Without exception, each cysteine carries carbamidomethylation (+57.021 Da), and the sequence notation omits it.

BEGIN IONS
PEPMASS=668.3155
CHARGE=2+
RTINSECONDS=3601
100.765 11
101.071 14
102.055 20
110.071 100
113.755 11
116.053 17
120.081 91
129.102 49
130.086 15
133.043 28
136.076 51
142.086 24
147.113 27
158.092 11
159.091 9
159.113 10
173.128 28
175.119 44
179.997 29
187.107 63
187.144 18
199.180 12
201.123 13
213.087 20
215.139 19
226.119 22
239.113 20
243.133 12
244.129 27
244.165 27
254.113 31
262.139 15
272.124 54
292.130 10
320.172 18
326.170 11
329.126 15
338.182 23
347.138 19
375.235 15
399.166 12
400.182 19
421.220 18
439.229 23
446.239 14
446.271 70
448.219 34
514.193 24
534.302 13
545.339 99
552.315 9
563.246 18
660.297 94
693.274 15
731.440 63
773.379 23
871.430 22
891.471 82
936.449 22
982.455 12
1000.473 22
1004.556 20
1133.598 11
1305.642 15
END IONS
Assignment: (fo)-GSVQYLPDWDK
Posterior probability: 60%
Competing matches: GS(fo)VQYLPDWDK (prob. 20%); none of these (prob. 20%)
These differ only in where the modification sits.
Observed mass: 1334.616 Da
Identified fragments for the first candidate: y5 660.297, b3 272.124, imm(Y) 136.076, y1-H2O 129.102, y3 448.219, b3-H2O 254.113, y1 147.113, a3 244.129, int PDWD 514.193, b7 773.379, y7 936.449, b4 400.182, b5 563.246, y1-NH3 130.086, y2 262.139, imm(Q) 101.071, int PDW 399.166, int LPD 326.170, imm(W) 159.091

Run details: Enzyme used for proteolysis: trypsin. Spectrometer: Q Exactive HF-X.